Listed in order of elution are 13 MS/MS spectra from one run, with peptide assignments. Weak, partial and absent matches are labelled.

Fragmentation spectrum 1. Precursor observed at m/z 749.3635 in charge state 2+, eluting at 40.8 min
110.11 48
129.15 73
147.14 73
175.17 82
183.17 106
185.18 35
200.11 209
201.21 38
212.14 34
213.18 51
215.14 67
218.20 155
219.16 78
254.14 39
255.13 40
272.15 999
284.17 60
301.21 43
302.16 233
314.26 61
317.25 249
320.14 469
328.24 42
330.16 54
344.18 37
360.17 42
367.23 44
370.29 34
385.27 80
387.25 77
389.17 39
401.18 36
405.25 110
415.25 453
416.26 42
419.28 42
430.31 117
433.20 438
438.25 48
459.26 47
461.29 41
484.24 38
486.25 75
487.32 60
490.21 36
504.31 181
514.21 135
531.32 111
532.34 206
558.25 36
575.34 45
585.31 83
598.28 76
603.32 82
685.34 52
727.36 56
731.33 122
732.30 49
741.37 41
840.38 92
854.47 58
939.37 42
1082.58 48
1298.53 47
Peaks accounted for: y1 (175.17), y2 (272.15), y3 (387.25), y4 (484.24), y5 (598.28), y6 (727.36), y7 (840.38), y9 (1082.58), y11 (1298.53), b2 (200.11), b3 (301.21), y2-H2O (254.14), y2-NH3 (255.13), b2-NH3 (183.17), b3-NH3 (284.17), a5 (531.32)
Leading candidate: AQTDE(me)VLENPDPR
Probability: 80%
Not ruled out: AQTDEVLE(me)NPDPR, 5%
Localization is not certain.

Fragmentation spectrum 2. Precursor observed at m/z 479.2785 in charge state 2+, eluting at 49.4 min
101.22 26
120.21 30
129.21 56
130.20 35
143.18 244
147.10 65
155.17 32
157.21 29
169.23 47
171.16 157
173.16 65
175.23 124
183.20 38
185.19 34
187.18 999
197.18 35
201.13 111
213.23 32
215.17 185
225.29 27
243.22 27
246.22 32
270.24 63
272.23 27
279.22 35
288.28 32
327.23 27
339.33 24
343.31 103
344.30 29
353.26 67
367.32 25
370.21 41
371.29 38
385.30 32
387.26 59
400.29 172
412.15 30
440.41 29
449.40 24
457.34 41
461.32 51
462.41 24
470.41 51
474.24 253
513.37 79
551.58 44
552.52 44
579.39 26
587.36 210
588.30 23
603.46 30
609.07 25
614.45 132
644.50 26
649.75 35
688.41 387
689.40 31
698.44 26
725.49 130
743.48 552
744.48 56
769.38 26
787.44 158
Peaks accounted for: y1 (175.23), y2 (288.28), y5 (587.36), y6 (743.48), b2 (215.17), y1-H2O (157.21), y6-H2O (725.49), b2-H2O (197.18), b3-H2O (353.26), a2 (187.18), a3 (343.31), y5 M+1 (588.30), y6 M+1 (744.48)
Leading candidate: (ac)-ATRDALIR
Probability: 60%
Not ruled out: AELGWLIR, 20%
More than one sequence is compatible with the scan.

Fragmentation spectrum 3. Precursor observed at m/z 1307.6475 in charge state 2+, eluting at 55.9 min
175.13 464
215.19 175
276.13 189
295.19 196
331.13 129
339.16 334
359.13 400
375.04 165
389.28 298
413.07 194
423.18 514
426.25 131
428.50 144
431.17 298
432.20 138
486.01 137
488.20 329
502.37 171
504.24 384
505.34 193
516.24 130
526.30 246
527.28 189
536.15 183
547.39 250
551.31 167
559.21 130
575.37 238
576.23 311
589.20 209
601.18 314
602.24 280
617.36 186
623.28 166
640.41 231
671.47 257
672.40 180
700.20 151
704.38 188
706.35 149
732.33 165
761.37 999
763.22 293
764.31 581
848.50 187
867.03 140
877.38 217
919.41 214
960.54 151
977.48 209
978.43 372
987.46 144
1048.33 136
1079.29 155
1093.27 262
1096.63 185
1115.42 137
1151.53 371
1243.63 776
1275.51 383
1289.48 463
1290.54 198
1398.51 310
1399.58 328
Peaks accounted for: y1 (175.13), y3 (359.13), y4 (488.20), y5 (617.36), y9 (987.46), y10 (1115.42), y13 (1398.51), b2 (295.19), b3 (423.18), b4 (536.15), b5 (623.28), b6-H2O (704.38), y13 M+1 (1399.58)
Leading candidate: M(ox)FQLSVQDIHPGEQAGNKEEAIR with an M+1 precursor
Probability: 98%
Not ruled out: none found
Formula: C111H177N33O38S
Calculated mass: 2612.2653 Da
Matched intensity: 21%

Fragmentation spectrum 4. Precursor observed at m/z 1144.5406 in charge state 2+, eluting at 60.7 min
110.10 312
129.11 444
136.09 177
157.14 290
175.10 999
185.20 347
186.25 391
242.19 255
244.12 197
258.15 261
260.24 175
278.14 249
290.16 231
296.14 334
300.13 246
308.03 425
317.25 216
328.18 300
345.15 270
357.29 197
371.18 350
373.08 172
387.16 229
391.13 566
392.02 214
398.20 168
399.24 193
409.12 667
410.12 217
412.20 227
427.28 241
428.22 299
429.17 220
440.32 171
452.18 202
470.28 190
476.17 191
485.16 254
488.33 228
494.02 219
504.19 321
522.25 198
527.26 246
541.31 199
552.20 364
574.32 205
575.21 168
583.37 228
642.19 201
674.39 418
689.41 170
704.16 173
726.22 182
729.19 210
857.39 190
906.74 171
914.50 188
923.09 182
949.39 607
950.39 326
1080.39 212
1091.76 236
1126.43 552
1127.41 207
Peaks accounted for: y1 (175.10), y2 (290.16), y4 (552.20), b2 (308.03), b3 (409.12), b4 (522.25), y1-H2O (157.14), y3-H2O (371.18), b3-H2O (391.13), b4-H2O (504.19), b8 or y8 (949.39), Imm-Y (136.09), b3-H2O M+1 (392.02), b3 M+1 (410.12)
Leading candidate: C(cam)M(ox)TIPSDQLYLPGKDYVDR with an M+1 precursor
Probability: 70%
Not ruled out: C(cam)M(ox)TIPSDQ(deam)LYLPGKDYVDR, 20%
Deamidation and a 13C precursor both add about 1 Da.

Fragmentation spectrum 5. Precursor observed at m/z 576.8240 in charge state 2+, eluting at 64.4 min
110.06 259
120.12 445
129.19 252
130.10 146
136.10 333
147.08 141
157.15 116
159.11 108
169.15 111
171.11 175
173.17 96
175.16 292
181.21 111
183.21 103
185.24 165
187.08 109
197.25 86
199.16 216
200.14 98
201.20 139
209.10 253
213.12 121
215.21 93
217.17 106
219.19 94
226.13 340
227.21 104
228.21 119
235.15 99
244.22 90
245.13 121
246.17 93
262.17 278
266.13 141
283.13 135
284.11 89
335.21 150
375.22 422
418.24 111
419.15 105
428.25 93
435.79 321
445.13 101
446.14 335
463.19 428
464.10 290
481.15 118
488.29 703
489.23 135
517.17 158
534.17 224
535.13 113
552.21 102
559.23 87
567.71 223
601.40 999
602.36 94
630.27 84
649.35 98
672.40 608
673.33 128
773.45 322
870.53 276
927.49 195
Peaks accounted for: y1 (175.16), y2 (262.17), y3 (375.22), y4 (488.29), y5 (601.40), y6 (672.40), y7 (773.45), y8 (870.53), y8^2 (435.79), y9 (927.49), b2 (226.13), b3 (283.13), b5 (481.15), b6 (552.21), y2-NH3 (245.13), b2-NH3 (209.10), b3-NH3 (266.13), b5-H2O (463.19), b6-H2O (534.17), p-H2O^2 (567.71), y4 M+1 (489.23), y5 M+1 (602.36), y6 M+1 (673.33)
Leading candidate: QD(-h2o)GPTALILSR
Probability: 90%
Not ruled out: none found
Formula: C50H85N15O16
Calculated mass: 1151.6299 Da
Matched intensity: 54%

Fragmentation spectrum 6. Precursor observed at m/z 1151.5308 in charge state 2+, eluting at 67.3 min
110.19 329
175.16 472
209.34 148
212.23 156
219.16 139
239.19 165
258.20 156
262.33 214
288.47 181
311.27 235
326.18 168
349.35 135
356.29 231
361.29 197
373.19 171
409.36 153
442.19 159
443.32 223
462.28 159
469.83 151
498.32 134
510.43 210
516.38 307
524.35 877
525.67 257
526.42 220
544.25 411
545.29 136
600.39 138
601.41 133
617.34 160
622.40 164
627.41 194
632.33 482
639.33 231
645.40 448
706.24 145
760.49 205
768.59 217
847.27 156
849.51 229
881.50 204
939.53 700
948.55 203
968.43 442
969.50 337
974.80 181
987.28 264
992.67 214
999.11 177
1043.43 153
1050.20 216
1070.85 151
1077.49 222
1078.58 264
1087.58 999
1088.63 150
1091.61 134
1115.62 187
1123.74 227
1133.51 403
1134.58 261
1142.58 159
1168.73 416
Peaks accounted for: y1 (175.16), y2 (262.33), y3 (361.29), y4 (524.35), y5 (639.33), y6 (768.59), y7 (881.50), y8 (968.43), y10 (1168.73), y17^2 (948.55), y18^2 (999.11), b2 (219.16), b5 (544.25), b6 (645.40), b7 (760.49), b8 (847.27), y5-NH3 (622.40), b5-H2O (526.42), b6-H2O (627.41), a5 (516.38), a6 (617.34), p-H2O^2 (1142.58), Imm-H (110.19), b5 M+1 (545.29), y8 M+1 (969.50)
Leading candidate: FASTHTDSSAQ(deam)TVSLEDYVSR
Probability: 95%
Not ruled out: none found
Formula: C97H148N26O39
Calculated mass: 2301.0397 Da
Matched intensity: 44%

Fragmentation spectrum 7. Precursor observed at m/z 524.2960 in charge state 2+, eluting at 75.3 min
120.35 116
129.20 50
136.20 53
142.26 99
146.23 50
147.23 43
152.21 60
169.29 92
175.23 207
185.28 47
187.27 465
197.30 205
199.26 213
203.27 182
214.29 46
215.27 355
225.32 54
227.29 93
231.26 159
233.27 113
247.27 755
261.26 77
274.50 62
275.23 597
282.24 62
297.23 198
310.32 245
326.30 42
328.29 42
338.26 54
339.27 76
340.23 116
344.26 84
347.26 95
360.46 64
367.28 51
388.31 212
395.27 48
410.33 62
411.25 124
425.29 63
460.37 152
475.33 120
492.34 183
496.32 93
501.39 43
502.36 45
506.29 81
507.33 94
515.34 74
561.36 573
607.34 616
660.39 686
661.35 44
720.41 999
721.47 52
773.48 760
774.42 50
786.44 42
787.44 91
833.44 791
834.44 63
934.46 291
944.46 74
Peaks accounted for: y1 (175.23), y3 (492.34), y4 (607.34), y5 (720.41), y6 (833.44), y7 (934.46), b2 (215.27), b3 (328.29), y3-NH3 (475.33), b2-H2O (197.30), b3-H2O (310.32), a2 (187.27), p-H2O^2 (515.34), y5 M+1 (721.47), y6 M+1 (834.44)
Leading candidate: LTIIDW(diox)VR
Probability: 90%
Not ruled out: none found
Formula: C48H78N12O14
Calculated mass: 1046.5760 Da
Matched intensity: 40%

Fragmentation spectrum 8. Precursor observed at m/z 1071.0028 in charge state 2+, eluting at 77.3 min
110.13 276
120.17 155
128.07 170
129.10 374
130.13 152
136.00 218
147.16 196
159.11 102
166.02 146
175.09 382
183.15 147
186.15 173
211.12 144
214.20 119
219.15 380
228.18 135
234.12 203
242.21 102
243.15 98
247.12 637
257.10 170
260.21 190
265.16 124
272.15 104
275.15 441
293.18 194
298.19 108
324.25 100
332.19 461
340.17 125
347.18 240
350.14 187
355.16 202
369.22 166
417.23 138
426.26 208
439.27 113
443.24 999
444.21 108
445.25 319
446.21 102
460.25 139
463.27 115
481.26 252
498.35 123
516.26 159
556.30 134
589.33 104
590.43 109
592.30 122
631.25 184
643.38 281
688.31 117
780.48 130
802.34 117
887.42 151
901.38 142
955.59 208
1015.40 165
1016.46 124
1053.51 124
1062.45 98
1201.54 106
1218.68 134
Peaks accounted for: y1 (175.09), y4 (443.24), y5 (556.30), y6 (643.38), y8 (887.42), y11 (1201.54), b2 (293.18), b3 (350.14), b4 (463.27), y2-NH3 (272.15), y4-NH3 (426.26), b2-H2O (275.15), b3-H2O (332.19), b4-H2O (445.25), b5-H2O (516.26), b6-H2O (631.25), a1 (128.07), a2 (265.16), Imm-H (110.13), y4 M+1 (444.21), b4-H2O M+1 (446.21)
Leading candidate: (ac)-IHGLADC(cam)MQGEMISLPGNR
Probability: 75%
Not ruled out: none found

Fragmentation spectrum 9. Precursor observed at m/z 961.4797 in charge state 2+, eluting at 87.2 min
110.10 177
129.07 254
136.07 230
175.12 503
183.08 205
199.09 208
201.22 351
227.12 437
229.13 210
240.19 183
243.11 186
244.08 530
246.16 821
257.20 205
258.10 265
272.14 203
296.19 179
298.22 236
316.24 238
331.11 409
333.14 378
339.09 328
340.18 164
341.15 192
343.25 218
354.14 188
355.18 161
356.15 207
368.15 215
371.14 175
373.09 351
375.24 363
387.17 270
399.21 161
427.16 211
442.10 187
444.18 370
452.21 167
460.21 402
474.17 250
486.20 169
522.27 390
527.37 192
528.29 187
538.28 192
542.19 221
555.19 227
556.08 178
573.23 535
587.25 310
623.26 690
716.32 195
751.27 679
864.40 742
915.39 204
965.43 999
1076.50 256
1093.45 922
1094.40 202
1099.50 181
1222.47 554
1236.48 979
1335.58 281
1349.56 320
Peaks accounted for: y1 (175.12), y2 (246.16), y3 (375.24), y4 (522.27), y5 (623.26), y6 (751.27), y7 (864.40), y8 (965.43), y9 (1093.45), y10 (1236.48), y11 (1349.56), b2 (201.22), b3 (316.24), b4 (444.18), b5 (573.23), y2-NH3 (229.13), y9-NH3 (1076.50), y9-H2O^2 (538.28), b2-H2O (183.08), b3-H2O (298.22), b4-NH3 (427.16), b5-H2O (555.19), y9 M+1 (1094.40)
Leading candidate: LSDQEIE(me)QTLQTFEAR
Probability: 85%
Not ruled out: none found
Formula: C82H132N22O31
Calculated mass: 1920.9429 Da
Matched intensity: 51%

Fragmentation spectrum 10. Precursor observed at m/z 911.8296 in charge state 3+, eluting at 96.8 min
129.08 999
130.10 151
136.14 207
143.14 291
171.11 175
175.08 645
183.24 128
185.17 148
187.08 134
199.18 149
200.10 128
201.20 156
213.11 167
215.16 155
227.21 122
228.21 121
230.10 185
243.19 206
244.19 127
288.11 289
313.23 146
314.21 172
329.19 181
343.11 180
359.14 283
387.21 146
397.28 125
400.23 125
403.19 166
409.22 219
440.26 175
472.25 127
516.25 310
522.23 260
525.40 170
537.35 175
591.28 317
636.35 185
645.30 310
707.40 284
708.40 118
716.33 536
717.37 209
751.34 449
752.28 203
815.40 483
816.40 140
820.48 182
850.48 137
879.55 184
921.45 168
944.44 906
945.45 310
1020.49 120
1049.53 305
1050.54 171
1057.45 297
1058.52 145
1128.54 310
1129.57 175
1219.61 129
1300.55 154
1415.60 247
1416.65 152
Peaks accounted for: y1 (175.08), y3 (403.19), y4 (516.25), y5 (645.30), y6 (716.33), y7 (815.40), y8 (944.44), y9 (1057.45), y10 (1128.54), y12 (1300.55), y13 (1415.60), b2 (171.11), b7 (707.40), b8 (820.48), b10 (1049.53), b10^2 (525.40), b12 (1219.61), a2 (143.14), y7 M+1 (816.40), y8 M+1 (945.45), b10 M+1 (1050.54), y9 M+1 (1058.52), y10 M+1 (1129.57), y13 M+1 (1416.65)
Leading candidate: GIKPPTIINDVAVN(deam)GDAIEVAELIDR
Probability: 40%
Not ruled out: none found

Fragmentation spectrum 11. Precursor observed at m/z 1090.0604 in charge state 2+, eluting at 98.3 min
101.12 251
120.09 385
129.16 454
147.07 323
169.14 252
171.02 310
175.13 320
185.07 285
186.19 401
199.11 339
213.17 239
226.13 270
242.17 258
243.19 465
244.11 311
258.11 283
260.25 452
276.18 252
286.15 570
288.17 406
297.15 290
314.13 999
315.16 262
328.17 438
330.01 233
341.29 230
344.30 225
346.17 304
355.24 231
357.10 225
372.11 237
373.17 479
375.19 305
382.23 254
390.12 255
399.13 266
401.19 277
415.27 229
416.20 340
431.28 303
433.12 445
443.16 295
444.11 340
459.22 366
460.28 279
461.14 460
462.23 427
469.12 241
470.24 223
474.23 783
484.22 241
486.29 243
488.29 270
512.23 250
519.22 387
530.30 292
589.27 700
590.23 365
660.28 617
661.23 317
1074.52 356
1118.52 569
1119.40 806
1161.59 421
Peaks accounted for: y1 (147.07), y2 (260.25), y4 (474.23), y5 (589.27), y6 (660.28), y10 (1118.52), b2 (186.19), b3 (314.13), b4 (461.14), y2-H2O (242.17), y3-H2O (341.29), b2-NH3 (169.14), b3-NH3 (297.15), b4-H2O (443.16), b4-NH3 (444.11), a3 (286.15), Imm-F (120.09), y5 M+1 (590.23), y6 M+1 (661.23)
Leading candidate: ANQFLGMDALPTFIAN(deam)DVIK
Probability: 90%
Not ruled out: none found
Formula: C99H155N23O30S
Calculated mass: 2178.1031 Da
Matched intensity: 38%

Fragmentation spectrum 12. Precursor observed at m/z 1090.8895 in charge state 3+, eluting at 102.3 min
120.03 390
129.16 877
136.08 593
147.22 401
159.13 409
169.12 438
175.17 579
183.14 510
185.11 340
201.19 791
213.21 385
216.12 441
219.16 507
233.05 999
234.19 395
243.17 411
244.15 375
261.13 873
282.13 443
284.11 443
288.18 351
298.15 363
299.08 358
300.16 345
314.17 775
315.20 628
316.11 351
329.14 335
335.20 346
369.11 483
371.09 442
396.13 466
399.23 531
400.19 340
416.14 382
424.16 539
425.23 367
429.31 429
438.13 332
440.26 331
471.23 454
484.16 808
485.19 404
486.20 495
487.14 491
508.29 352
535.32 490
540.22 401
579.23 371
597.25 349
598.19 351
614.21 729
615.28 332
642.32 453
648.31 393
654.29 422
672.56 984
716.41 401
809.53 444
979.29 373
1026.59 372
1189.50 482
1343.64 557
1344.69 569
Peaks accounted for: y1 (147.22), y3 (335.20), y5 (535.32), y6 (648.31), y13 (1343.64), y18^2 (979.29), b2 (219.16), b4 (429.31), Imm-Y (136.08), Imm-W (159.13), y13 M+1 (1344.69)
Leading candidate: MSIPYYTENAAAPDWSKPPSITSILSLTSK with an M+2 precursor
Probability: 90%
Not ruled out: none found
Formula: C148H230N34O47S
Calculated mass: 3267.6373 Da
Matched intensity: 17%
Species: Salmonella phage

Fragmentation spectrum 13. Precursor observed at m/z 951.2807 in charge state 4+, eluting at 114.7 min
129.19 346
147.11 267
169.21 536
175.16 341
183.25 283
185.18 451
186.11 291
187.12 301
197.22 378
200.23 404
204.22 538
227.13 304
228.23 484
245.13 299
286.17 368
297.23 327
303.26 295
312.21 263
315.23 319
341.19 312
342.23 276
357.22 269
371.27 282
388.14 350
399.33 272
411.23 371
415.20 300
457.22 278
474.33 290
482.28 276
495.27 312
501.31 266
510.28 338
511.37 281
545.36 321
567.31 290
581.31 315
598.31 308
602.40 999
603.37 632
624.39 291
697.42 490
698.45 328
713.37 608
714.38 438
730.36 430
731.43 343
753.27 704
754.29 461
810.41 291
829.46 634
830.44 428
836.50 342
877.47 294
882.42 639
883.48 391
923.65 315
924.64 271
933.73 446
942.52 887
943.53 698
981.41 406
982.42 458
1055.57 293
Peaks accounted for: y1 (147.11), y2 (204.22), y3 (303.26), y5 (474.33), y6 (545.36), y7 (602.40), y8 (730.36), y9 (829.46), y10 (942.52), y11 (1055.57), b6 (624.39), b8 (836.50), b9 (923.65), y4-H2O (399.33), y5-NH3 (457.22), y9 M+1 (830.44)
Leading candidate: GKIDPILVSDPAQVATM(ox)LAPVLTGNDLILVQGAGNVGK with an M+1 precursor
Probability: 85%
Not ruled out: none found
Formula: C168H286N44O53S
Calculated mass: 3800.0758 Da
Matched intensity: 27%

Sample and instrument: The sample comes from Salmonella phage SPN3US. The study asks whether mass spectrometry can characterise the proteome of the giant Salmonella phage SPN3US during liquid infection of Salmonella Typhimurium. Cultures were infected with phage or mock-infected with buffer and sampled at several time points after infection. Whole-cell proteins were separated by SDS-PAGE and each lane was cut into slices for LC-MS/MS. Conditions of this sample: material: cells; medium: M9CA medium with glucose. Digested with trypsin. The spectra were recorded on Orbitrap Fusion Lumos. Fragment m/z values are accurate only to about 0.5.